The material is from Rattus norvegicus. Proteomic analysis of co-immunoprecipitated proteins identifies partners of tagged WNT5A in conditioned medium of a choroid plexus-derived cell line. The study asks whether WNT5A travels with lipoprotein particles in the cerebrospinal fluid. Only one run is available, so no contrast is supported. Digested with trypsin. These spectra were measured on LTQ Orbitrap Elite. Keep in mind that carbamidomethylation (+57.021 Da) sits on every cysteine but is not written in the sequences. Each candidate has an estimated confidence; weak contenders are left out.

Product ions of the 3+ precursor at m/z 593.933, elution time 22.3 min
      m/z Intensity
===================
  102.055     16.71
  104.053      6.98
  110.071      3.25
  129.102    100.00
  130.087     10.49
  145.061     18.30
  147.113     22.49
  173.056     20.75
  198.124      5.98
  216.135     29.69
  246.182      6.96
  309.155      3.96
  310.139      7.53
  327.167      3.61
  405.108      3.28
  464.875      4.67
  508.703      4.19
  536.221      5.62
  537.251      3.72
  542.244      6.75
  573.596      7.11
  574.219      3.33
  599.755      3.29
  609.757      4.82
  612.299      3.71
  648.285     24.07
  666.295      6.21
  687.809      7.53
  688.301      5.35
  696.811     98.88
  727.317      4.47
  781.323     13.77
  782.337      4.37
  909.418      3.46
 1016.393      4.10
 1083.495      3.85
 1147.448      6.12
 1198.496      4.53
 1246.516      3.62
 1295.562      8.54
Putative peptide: [Carbamyl]-ESKPPDSSKDECMVK 0.85; alternatively none of these 0.15
Explained intensity: 87%; Neutral mass: 1778.777 Da; Order not fixed by the main ion series: S2-K3, C12-M13
Fragment annotation: imm(E) at 102.055; imm(M) at 104.053; y1-H2O at 129.102; y1-NH3 at 130.087; a1 at 145.061; y1 at 147.113; b1 at 173.056; internal-SK-H2O at 198.124; internal-SK at 216.135; y2 at 246.182; internal-PPD at 310.139; internal-DEC at 405.108; y12(3+) at 464.875; y4 at 537.251; y9(2+) at 542.244; y10(2+) at 599.755; internal-PPDSSK at 612.299; y11(2+) at 648.285; y5 at 666.295; y12-H2O(2+) at 687.809; y12-NH3(2+) at 688.301; y12(2+) at 696.811; y6 at 781.323; y7 at 909.418; y11 at 1295.562